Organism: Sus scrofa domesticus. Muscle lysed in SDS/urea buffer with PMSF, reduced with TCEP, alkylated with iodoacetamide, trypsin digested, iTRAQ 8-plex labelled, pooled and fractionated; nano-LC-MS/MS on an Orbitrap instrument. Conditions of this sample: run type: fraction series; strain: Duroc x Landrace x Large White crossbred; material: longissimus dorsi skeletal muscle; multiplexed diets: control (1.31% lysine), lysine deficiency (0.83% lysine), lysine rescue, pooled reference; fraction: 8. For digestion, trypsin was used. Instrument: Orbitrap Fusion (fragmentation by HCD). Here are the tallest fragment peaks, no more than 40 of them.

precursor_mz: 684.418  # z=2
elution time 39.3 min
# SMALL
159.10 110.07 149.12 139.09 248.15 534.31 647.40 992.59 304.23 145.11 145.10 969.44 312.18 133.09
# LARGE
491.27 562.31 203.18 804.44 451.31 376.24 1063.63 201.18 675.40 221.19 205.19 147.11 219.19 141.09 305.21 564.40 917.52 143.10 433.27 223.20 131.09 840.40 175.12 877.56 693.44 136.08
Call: (itraq8)-ADAIEIK(itraq8), very high, 98%
Bonds covered: 6 of 6
Measured neutral mass: 1366.821 Da
Order not fixed by the main ion series: none
Matched peaks: b1+ at 376.24 | y1+ at 451.31 | b2+ at 491.27 | a3+ at 534.31 | b3+ at 562.31 | y2+ at 564.40 | a4+ at 647.40 | b4+ at 675.40 | y3+ at 693.44 | b5+ at 804.44 | y5+ at 877.56 | b6+ at 917.52 | y6+ at 992.59